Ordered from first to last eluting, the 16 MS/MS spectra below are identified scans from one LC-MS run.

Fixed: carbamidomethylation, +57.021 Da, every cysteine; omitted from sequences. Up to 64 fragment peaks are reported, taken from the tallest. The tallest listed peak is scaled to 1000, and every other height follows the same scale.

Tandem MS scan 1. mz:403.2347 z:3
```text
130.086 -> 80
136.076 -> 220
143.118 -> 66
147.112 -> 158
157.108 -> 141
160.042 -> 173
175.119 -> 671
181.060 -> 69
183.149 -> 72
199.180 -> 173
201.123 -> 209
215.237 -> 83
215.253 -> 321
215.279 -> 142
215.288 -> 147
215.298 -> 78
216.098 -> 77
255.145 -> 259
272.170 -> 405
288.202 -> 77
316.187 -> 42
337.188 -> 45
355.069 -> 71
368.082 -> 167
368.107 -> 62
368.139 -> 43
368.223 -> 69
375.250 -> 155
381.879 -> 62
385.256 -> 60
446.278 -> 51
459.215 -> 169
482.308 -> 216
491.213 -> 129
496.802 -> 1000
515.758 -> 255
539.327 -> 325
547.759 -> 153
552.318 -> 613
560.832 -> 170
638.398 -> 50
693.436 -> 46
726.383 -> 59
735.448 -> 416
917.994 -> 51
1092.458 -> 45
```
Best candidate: SQTRPVGPIPR (prob. 99%)
Monoisotopic mass: 1206.6833 Da
Mass error: -0.9 ppm
Residues whose order the peaks leave open: none
Marked peaks: y_1 (175.12); y_2 (272.17); y_3 (385.26); y_4 (482.31); y_5 (539.33); y_6 (638.40); y_7 (735.45); y_7²⁺ (368.22); y_8²⁺ (446.28); y_9²⁺ (496.80); y_10²⁺ (560.83); b_2 (216.10); b_7 (726.38); y_1-H2O (157.11); y_2-NH3 (255.15); y_10-NH3²⁺ (552.32)

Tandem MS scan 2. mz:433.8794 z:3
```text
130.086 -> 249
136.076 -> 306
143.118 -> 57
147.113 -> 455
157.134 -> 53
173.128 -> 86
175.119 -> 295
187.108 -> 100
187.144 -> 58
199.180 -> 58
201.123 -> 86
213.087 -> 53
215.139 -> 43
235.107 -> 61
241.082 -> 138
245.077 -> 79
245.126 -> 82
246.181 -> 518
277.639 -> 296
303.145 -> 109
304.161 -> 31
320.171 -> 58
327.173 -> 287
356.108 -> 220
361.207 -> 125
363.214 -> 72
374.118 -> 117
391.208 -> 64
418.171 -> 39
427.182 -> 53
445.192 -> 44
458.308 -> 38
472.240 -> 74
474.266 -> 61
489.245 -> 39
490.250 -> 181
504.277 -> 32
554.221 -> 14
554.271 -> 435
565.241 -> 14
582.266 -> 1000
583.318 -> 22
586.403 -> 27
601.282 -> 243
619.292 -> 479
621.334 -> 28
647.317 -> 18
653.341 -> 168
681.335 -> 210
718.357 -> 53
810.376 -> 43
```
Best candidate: YRDFVEEDVK (prob. 99%)
Monoisotopic mass: 1298.6143 Da
Mass error: +1.6 ppm
Residues whose order the peaks leave open: Y1-R2, D3-F4
Marked peaks: y_1 (147.11); y_2 (246.18); y_3 (361.21); y_4 (490.25); y_5 (619.29); y_6 (718.36); b_2 (320.17); b_4 (582.27); b_5 (681.34); b_6 (810.38); y_1-NH3 (130.09); y_4-H2O (472.24); y_5-H2O (601.28); b_2-NH3 (303.15); b_3-NH3 (418.17); b_4-NH3 (565.24); a_4 (554.27); a_5 (653.34); internal ED (245.08); internal EED-H2O (356.11); internal EED (374.12); imm(Y) (136.08)

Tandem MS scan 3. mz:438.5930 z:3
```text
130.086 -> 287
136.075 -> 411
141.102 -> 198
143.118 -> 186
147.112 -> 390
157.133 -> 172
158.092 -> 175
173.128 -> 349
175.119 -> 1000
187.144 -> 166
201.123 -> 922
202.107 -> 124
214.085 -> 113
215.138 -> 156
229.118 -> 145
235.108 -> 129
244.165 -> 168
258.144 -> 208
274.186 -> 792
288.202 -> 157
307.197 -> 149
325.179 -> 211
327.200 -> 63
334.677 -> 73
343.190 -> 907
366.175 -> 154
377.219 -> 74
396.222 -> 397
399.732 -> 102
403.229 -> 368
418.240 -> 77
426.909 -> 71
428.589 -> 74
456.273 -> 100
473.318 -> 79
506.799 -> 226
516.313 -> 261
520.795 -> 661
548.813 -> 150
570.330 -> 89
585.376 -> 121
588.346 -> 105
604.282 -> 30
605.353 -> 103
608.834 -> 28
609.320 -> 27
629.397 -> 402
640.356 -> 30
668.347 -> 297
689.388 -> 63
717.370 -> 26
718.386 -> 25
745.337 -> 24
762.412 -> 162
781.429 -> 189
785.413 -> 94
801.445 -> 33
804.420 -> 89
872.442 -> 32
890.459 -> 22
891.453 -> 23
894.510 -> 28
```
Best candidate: SLRRGDLLEVR (prob. 99%)
Monoisotopic mass: 1312.7575 Da
Mass error: -0.3 ppm
Residues whose order the peaks leave open: S1-L2, G5-D6
Marked peaks: y_1 (175.12); y_2 (274.19); y_3 (403.23); y_4 (516.31); y_5 (629.40); y_7 (801.45); b_2 (201.12); b_6²⁺ (343.19); b_7²⁺ (399.73); b_8²⁺ (456.27); b_9²⁺ (520.80); b_10²⁺ (570.33); y_1-NH3 (158.09); y_9-NH3²⁺ (548.81); y_10-NH3²⁺ (605.35); b_6-NH3 (668.35); b_6-NH3²⁺ (334.68); b_7-NH3 (781.43); b_8-NH3 (894.51); a_2 (173.13); internal DL (229.12)

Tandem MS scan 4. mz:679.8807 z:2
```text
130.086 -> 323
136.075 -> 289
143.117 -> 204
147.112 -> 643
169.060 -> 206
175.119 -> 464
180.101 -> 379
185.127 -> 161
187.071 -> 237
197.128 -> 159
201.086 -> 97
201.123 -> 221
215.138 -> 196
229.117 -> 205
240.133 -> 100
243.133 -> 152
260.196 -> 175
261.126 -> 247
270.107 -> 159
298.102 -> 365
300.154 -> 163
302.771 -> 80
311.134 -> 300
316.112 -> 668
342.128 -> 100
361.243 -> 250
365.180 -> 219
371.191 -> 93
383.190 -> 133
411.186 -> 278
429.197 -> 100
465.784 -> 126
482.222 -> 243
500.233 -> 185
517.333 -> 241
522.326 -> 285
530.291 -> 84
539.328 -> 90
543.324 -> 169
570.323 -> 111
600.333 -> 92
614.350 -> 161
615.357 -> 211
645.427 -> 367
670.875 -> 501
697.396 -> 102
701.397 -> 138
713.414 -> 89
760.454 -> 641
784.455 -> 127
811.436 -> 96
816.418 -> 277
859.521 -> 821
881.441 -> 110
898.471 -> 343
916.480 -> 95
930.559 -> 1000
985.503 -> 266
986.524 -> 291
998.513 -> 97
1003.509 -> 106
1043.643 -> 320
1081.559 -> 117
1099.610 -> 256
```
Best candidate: EGELAVDKGVTIK (prob. 99%)
Monoisotopic mass: 1357.7453 Da
Mass error: +1.1 ppm
Residues whose order the peaks leave open: G9-V10
Marked peaks: y_1 (147.11); y_2 (260.20); y_3 (361.24); y_5 (517.33); y_6 (645.43); y_7 (760.45); y_8 (859.52); y_9 (930.56); y_9²⁺ (465.78); y_10 (1043.64); y_10²⁺ (522.33); y_12²⁺ (615.36); b_2 (187.07); b_3 (316.11); b_4 (429.20); b_5 (500.23); b_10 (998.51); y_1-NH3 (130.09); b_2-H2O (169.06); b_3-H2O (298.10); b_4-H2O (411.19); b_5-H2O (482.22); b_9-H2O (881.44); b_11-H2O (1081.56); precursor-H2O²⁺ (670.88); internal LA (185.13); internal TI-H2O (197.13); internal VT (201.12); internal TI (215.14); internal EL (243.13); internal GEL (300.15); internal GELA (371.19)

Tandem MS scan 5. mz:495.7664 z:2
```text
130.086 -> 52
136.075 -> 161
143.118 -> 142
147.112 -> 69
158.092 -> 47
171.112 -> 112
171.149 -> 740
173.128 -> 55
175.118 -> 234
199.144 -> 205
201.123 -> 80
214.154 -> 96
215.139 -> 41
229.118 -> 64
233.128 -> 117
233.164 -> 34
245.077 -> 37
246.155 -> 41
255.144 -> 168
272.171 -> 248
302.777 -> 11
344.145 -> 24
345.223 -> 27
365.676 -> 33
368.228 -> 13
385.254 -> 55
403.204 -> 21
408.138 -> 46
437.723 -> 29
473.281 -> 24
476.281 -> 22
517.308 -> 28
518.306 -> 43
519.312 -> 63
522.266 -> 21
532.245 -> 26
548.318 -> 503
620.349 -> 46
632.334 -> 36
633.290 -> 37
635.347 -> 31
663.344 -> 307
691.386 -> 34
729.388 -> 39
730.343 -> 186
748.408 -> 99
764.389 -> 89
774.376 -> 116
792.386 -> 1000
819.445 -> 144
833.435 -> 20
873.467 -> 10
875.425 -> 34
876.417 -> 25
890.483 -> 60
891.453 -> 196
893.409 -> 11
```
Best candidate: VVEDYIPR (prob. 99%)
Monoisotopic mass: 989.5182 Da
Mass error: +0.1 ppm
Residues whose order the peaks leave open: none
Marked peaks: y_1 (175.12); y_2 (272.17); y_3 (385.25); y_4 (548.32); y_5 (663.34); y_6 (792.39); y_7 (891.45); b_2 (199.14); y_1-NH3 (158.09); y_2-NH3 (255.14); y_3-NH3 (368.23); y_6-H2O (774.38); a_2 (171.15); internal VE-CO (201.12); internal VE (229.12); internal ED (245.08); internal VED (344.15); internal EDY (408.14); imm(Y) (136.08)

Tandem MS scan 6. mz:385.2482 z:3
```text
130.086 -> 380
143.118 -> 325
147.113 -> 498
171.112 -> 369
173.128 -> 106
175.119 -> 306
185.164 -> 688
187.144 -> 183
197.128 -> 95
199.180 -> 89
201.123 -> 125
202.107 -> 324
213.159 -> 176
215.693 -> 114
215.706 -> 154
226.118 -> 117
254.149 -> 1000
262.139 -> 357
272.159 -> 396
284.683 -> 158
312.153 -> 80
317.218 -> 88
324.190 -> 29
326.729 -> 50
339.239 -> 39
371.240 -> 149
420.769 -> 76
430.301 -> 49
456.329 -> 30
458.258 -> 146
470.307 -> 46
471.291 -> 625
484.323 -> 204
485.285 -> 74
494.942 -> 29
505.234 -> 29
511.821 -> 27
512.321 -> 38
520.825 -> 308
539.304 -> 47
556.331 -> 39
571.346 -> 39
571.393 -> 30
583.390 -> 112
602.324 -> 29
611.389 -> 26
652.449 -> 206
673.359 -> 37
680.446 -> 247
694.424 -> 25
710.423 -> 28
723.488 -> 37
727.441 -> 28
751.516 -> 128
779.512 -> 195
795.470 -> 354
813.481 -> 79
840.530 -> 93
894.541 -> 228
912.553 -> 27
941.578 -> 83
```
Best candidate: IVTLRIPVDK (prob. 99%)
Monoisotopic mass: 1152.7230 Da
Mass error: -0.2 ppm
Residues whose order the peaks leave open: P7-V8
Marked peaks: y_1 (147.11); y_2 (262.14); y_4 (458.26); y_5 (571.35); y_6 (727.44); y_7 (840.53); y_7²⁺ (420.77); y_8 (941.58); y_8²⁺ (471.29); y_9²⁺ (520.83); b_2 (213.16); b_5 (583.39); y_1-NH3 (130.09); y_6-NH3 (710.42); y_9-H2O²⁺ (511.82); a_2 (185.16); internal PVD (312.15); internal TLR (371.24); internal VTLR (470.31); internal TLRI (484.32)

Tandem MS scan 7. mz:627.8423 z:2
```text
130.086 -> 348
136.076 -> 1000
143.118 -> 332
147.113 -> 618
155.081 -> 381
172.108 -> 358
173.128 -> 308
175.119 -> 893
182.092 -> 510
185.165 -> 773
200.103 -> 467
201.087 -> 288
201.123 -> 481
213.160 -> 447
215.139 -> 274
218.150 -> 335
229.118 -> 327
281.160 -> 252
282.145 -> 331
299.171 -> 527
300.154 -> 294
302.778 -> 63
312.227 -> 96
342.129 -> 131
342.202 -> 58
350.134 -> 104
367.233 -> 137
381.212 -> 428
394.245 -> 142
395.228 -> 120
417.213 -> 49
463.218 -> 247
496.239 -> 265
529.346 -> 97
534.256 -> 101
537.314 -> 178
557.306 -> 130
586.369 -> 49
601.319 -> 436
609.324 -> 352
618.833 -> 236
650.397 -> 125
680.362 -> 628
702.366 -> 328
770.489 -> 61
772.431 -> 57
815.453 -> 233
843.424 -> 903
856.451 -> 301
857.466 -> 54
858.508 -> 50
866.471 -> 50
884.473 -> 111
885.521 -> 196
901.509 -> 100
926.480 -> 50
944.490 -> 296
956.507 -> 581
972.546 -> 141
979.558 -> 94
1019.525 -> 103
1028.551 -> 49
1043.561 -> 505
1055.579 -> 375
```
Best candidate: QAVLYALDYAK (prob. 99%)
Monoisotopic mass: 1253.6656 Da
Mass error: +3.6 ppm
Residues whose order the peaks leave open: Q1-A2
Marked peaks: y_1 (147.11); y_2 (218.15); y_3 (381.21); y_4 (496.24); y_5 (609.32); y_6 (680.36); y_7 (843.42); y_8 (956.51); y_9 (1055.58); b_2 (200.10); b_3 (299.17); y_1-NH3 (130.09); y_2-NH3 (201.12); b_2-H2O (182.09); b_3-H2O (281.16); b_3-NH3 (282.15); b_4-H2O (394.25); b_4-NH3 (395.23); b_5-H2O (557.31); b_8-H2O (856.45); b_9-H2O (1019.53); a_2 (172.11); precursor-H2O²⁺ (618.83); internal VL-CO (185.17); internal VL (213.16); internal LD (229.12); internal ALD (300.15); internal DYA (350.13); internal YALD (463.22); imm(Y) (136.08)

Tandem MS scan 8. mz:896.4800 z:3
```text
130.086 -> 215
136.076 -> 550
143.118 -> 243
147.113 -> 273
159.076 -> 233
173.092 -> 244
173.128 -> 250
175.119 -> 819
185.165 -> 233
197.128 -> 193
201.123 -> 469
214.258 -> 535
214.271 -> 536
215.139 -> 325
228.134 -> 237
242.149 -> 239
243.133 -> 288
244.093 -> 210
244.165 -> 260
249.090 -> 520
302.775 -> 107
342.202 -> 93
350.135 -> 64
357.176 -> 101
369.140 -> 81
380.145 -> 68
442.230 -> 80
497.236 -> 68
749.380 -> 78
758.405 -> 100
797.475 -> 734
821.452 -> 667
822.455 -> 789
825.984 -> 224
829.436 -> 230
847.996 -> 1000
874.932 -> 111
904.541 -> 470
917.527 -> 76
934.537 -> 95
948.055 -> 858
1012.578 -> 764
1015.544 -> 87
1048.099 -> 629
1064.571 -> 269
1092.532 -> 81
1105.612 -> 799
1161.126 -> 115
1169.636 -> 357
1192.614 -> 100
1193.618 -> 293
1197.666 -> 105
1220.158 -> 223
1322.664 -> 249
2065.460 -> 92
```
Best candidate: M[+15.9949]TTQDAESITPTSLINVRPVSAAIR (prob. 90%)
Monoisotopic mass: 2686.3960 Da
Mass error: +8.3 ppm
Residues whose order the peaks leave open: M1-T2, P11-I24
Marked peaks: y_1 (175.12); y_15²⁺ (797.48); y_16²⁺ (848.00); y_17²⁺ (904.54); y_18²⁺ (948.06); y_19²⁺ (1012.58); y_20²⁺ (1048.10); y_21²⁺ (1105.61); y_22²⁺ (1169.64); y_23²⁺ (1220.16); b_2 (249.09); b_3 (350.14); y_22-NH3²⁺ (1161.13); internal SA (159.08); internal SI-CO (173.13); internal PV (197.13); internal SI (201.12); internal IT (215.14); internal IN (228.13); internal QD (244.09)

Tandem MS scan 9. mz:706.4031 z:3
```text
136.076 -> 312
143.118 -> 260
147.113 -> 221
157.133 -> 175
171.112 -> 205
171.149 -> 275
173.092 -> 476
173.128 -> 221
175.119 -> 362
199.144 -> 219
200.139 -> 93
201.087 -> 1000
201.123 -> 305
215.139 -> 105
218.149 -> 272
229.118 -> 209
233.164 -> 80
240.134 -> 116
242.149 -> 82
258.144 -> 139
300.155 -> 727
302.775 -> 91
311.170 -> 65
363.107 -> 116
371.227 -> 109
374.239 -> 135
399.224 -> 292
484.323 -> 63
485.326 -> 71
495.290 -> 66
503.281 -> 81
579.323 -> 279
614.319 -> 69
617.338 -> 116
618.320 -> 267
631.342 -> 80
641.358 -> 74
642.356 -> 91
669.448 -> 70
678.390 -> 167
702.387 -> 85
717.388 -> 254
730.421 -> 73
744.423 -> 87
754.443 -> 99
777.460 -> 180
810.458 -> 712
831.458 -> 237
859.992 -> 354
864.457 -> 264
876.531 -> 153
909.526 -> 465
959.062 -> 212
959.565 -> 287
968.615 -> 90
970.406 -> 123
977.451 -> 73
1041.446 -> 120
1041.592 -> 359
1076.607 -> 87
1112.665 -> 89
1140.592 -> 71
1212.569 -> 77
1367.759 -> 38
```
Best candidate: AEVVVPRPLDPLSLQEGVAK (prob. 99%)
Monoisotopic mass: 2116.1892 Da
Mass error: -0.8 ppm
Residues whose order the peaks leave open: A1-E2, P6-D10, P11-L12, G17-V18
Marked peaks: y_1 (147.11); y_2 (218.15); y_4 (374.24); y_5 (503.28); y_6 (631.34); y_7 (744.42); y_8 (831.46); y_10 (1041.59); y_15²⁺ (810.46); y_16²⁺ (859.99); y_17²⁺ (909.53); y_18²⁺ (959.06); b_2 (201.09); b_3 (300.16); b_4 (399.22); b_10 (1076.61); y_2-H2O (200.14); y_2-NH3 (201.12); y_6-NH3 (614.32); b_13-H2O²⁺ (678.39); a_2 (173.09); a_4 (371.23); internal VA-CO (143.12); internal VA (171.11); internal VV-CO (171.15); internal VV (199.14); internal EV (229.12); internal LQ (242.15); internal PRPLD (579.32); y_18²⁺+i (959.57)

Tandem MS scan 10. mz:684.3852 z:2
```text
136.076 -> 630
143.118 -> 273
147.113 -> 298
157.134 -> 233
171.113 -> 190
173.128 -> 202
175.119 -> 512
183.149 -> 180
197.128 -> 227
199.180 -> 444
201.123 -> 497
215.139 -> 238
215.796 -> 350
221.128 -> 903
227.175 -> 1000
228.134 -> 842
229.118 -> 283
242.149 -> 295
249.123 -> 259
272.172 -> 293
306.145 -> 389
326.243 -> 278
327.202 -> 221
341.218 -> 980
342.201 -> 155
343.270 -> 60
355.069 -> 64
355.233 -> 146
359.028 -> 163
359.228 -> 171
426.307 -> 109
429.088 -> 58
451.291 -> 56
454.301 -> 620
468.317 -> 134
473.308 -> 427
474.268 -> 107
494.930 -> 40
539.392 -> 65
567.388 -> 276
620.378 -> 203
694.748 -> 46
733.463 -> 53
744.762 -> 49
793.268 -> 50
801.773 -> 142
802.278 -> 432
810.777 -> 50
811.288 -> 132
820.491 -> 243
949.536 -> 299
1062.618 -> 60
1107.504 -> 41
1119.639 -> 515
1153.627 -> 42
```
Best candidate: TFGLESLFPTKK (prob. 99%)
Monoisotopic mass: 1366.7497 Da
Mass error: +4.5 ppm
Residues whose order the peaks leave open: T1-F2, P9-K11
Marked peaks: y_1 (147.11); y_4 (473.31); y_5 (620.38); y_6 (733.46); y_7 (820.49); y_8 (949.54); y_9 (1062.62); y_10 (1119.64); b_2 (249.12); b_3 (306.15); y_3-NH3 (359.23); a_2 (221.13); internal PTK (327.20); internal FPTK (474.27)

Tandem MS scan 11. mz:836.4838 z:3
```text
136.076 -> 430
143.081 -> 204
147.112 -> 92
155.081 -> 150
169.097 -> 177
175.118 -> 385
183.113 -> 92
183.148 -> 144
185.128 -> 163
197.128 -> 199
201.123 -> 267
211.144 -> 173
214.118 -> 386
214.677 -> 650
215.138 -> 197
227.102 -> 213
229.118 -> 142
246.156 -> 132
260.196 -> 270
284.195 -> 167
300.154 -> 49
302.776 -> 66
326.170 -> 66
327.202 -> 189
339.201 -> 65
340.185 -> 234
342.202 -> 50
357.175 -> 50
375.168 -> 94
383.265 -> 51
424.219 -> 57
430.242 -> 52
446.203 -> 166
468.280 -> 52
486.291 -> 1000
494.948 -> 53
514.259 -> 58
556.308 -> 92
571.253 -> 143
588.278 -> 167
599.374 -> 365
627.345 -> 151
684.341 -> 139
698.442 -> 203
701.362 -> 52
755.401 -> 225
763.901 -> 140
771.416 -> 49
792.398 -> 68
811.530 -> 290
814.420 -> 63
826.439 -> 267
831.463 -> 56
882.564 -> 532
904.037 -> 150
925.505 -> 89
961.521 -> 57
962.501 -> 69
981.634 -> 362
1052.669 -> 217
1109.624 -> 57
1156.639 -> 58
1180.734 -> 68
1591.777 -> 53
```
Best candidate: AAALNM[+15.9949]IPTKTGAAQAVALVLPELK (prob. 99%)
Monoisotopic mass: 2506.4193 Da
Mass error: +4.1 ppm
Residues whose order the peaks leave open: N5-M6, P8-A14, P22-E23
Marked peaks: y_1 (147.11); y_2 (260.20); y_4 (486.29); y_5 (599.37); y_6 (698.44); y_7 (811.53); y_8 (882.56); y_9 (981.63); y_10 (1052.67); y_11 (1180.73); y_18²⁺ (904.04); b_2 (143.08); b_3 (214.12); b_4 (327.20); b_6 (588.28); b_7 (701.36); b_16²⁺ (763.90); y_4-H2O (468.28); b_5-NH3 (424.22); b_6-NH3 (571.25); b_7-NH3 (684.34); internal IP-CO (183.15); internal AL (185.13); internal IP (211.14); internal PE (227.10); internal VAL (284.20); internal LPE (340.19); internal LNM[+15.9949] (375.17); internal VALV (383.27); internal ALNM[+15.9949] (446.20); internal PTKTGA (556.31)

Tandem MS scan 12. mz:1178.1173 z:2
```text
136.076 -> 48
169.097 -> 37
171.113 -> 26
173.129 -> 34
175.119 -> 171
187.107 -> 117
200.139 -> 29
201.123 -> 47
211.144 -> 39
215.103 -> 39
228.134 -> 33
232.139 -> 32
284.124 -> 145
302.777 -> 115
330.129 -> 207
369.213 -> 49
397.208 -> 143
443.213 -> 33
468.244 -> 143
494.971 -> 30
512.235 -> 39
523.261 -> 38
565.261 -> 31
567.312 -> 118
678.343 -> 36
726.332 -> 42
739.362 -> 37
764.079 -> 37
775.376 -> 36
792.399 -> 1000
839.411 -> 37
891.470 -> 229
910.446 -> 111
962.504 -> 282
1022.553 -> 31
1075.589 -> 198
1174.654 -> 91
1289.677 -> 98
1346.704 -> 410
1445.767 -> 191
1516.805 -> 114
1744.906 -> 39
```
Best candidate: DVDLPADLAVGDVLAVPATGAYGR (prob. 99%)
Monoisotopic mass: 2354.2118 Da
Mass error: +3.5 ppm
Residues whose order the peaks leave open: D1-V2, P5-A6, P17-T19, G20-Y22
Marked peaks: y_1 (175.12); y_2 (232.14); y_5 (523.26); y_8 (792.40); y_9 (891.47); y_10 (962.50); y_11 (1075.59); y_12 (1174.65); y_13 (1289.68); y_14 (1346.70); y_15 (1445.77); y_16 (1516.81); y_18 (1744.91); b_2 (215.10); b_3 (330.13); b_4 (443.21); b_7 (726.33); b_8 (839.41); b_9 (910.45); y_8-NH3 (775.38); a_2 (187.11); internal PA (169.10); internal AV (171.11); internal LP (211.14); internal AVG (228.13); internal PAD (284.12); internal VPAT (369.21); internal DLPA (397.21); internal PADLA (468.24); internal PADLAV (567.31); imm(Y) (136.08)

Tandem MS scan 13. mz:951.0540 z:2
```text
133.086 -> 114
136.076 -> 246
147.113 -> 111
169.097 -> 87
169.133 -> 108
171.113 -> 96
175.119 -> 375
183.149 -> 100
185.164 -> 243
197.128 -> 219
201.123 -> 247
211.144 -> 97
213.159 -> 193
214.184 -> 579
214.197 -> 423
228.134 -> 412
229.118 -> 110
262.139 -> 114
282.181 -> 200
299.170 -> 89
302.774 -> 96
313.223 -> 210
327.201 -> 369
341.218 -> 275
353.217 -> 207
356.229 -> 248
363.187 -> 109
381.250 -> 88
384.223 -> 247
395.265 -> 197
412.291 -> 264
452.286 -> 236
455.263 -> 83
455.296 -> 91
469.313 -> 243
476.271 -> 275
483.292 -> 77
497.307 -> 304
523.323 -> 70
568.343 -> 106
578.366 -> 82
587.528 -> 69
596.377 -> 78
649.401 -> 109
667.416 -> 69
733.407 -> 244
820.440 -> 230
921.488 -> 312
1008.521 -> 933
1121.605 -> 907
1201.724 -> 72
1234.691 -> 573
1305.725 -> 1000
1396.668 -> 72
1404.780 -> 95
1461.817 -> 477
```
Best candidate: VLGGLGVAILSTSSGLLTDK (prob. 99%)
Monoisotopic mass: 1900.0881 Da
Mass error: +2.8 ppm
Residues whose order the peaks leave open: V1-L2, S14-L16
Marked peaks: y_1 (147.11); y_2 (262.14); y_3 (363.19); y_4 (476.27); y_7 (733.41); y_8 (820.44); y_9 (921.49); y_10 (1008.52); y_11 (1121.61); y_12 (1234.69); y_13 (1305.73); y_15 (1461.82); b_2 (213.16); b_4 (327.20); b_6 (497.31); b_7 (596.38); b_8 (667.42); b_7-H2O (578.37); b_8-H2O (649.40); a_2 (185.16); a_6 (469.31); internal LG (171.11); internal LS (201.12); internal LGG (228.13); internal LGGL (341.22)

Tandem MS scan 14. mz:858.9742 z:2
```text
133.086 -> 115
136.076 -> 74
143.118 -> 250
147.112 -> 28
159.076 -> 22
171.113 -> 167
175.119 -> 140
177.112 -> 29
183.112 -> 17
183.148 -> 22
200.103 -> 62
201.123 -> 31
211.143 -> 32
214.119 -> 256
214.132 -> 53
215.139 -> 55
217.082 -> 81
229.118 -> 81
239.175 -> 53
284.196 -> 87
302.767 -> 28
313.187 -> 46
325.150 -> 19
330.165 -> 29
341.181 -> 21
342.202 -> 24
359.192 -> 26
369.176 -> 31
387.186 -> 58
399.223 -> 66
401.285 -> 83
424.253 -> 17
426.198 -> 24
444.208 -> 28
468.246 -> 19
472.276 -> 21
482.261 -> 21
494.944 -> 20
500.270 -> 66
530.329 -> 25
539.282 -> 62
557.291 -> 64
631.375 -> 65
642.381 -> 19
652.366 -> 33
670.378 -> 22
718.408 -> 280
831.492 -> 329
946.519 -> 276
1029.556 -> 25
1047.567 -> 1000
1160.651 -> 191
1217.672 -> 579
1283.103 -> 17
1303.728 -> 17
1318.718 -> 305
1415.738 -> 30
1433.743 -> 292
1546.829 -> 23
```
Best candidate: GLLDTGITDISTELLR (prob. 99%)
Monoisotopic mass: 1715.9305 Da
Mass error: +1.9 ppm
Residues whose order the peaks leave open: G1-L2
Marked peaks: y_1 (175.12); y_3 (401.29); y_4 (530.33); y_5 (631.38); y_6 (718.41); y_7 (831.49); y_8 (946.52); y_9 (1047.57); y_10 (1160.65); y_11 (1217.67); y_12 (1318.72); y_13 (1433.74); y_14 (1546.83); b_2 (171.11); b_3 (284.20); b_4 (399.22); b_5 (500.27); b_6 (557.29); b_7 (670.38); y_9-H2O (1029.56); y_13-H2O (1415.74); b_5-H2O (482.26); b_6-H2O (539.28); b_7-H2O (652.37); a_2 (143.12); a_5 (472.28); a_7 (642.38); internal TG (159.08); internal IS-H2O (183.11); internal IS (201.12); internal IT (215.14); internal DT (217.08); internal LD (229.12); internal LDT (330.17); internal LLD (342.20); internal LDTG (387.19)

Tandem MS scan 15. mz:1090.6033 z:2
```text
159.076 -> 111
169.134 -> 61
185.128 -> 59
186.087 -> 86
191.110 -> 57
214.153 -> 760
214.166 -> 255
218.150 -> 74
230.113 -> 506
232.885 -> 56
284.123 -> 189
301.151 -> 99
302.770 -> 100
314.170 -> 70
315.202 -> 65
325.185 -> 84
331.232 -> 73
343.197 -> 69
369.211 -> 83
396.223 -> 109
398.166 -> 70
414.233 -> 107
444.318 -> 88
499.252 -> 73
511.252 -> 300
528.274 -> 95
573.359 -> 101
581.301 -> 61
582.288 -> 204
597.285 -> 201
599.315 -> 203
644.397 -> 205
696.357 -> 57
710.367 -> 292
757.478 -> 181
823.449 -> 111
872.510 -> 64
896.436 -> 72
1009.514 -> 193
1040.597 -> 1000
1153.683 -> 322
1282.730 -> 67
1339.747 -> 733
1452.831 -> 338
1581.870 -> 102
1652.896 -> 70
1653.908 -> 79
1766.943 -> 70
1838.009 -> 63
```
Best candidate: SAALANAELGELPADIAELIAK (prob. 90%)
Monoisotopic mass: 2179.1736 Da
Mass error: +8.5 ppm
Residues whose order the peaks leave open: S1-A2, P13-A14, A21-K22
Marked peaks: y_2 (218.15); y_3 (331.23); y_4 (444.32); y_5 (573.36); y_6 (644.40); y_7 (757.48); y_8 (872.51); y_10 (1040.60); y_11 (1153.68); y_12 (1282.73); y_13 (1339.75); y_14 (1452.83); y_15 (1581.87); y_16 (1652.90); y_17 (1766.94); b_2 (159.08); b_3 (230.11); b_4 (343.20); b_5 (414.23); b_6 (528.27); b_7 (599.32); b_4-H2O (325.19); b_5-H2O (396.22); b_6-NH3 (511.25); b_7-H2O (581.30); b_7-NH3 (582.29); a_4 (315.20); internal AL (185.13); internal AN (186.09); internal PAD (284.12); internal AEL (314.17); internal PADIAE (597.29); y_16+i (1653.91)

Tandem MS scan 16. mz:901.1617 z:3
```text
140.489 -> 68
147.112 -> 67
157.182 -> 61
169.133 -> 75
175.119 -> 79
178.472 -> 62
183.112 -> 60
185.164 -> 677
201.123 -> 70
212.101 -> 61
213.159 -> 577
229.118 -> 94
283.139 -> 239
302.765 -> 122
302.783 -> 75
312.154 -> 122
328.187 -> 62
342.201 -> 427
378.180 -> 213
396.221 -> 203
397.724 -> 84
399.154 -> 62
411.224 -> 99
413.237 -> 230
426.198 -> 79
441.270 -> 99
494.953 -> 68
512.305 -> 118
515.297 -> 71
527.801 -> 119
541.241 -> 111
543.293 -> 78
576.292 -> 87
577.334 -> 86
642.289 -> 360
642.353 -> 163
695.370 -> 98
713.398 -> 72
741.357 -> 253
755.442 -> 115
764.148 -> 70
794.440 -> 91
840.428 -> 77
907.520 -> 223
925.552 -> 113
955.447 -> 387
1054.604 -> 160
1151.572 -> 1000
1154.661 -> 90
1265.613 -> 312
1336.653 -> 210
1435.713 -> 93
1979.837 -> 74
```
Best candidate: LVEVAPNAIFVLVANPVDVVTYCAK (prob. 99%)
Monoisotopic mass: 2700.4561 Da
Mass error: +2.7 ppm
Residues whose order the peaks leave open: L1-V2, P6-A8, F10-L12, P16-V17, C23-A24
Marked peaks: y_1 (147.11); y_3 (378.18); y_4 (541.24); y_5 (642.29); y_6 (741.36); y_7 (840.43); y_8 (955.45); y_10 (1151.57); y_10²⁺ (576.29); y_11 (1265.61); y_12 (1336.65); y_13 (1435.71); b_2 (213.16); b_3 (342.20); b_4 (441.27); b_5 (512.31); b_8 (794.44); b_9 (907.52); y_2-NH3 (201.12); a_2 (185.16); internal PN (212.10); internal VE (229.12); internal APN (283.14); internal PVD (312.15); internal VEV (328.19); internal PNAI (396.22); internal PVDV (411.22); internal VDVV (413.24); internal NPVD (426.20); internal PNAIF (543.29)

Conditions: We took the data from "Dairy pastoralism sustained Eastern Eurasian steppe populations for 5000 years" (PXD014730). Ancient dental calculus from individuals at archaeological sites in the Eastern Eurasian steppe was analysed by shotgun proteomics to detect dietary milk proteins. The aim was to date the onset of ruminant and horse dairying across about 5000 years. Protease: trypsin. Analysis was carried out on Q Exactive.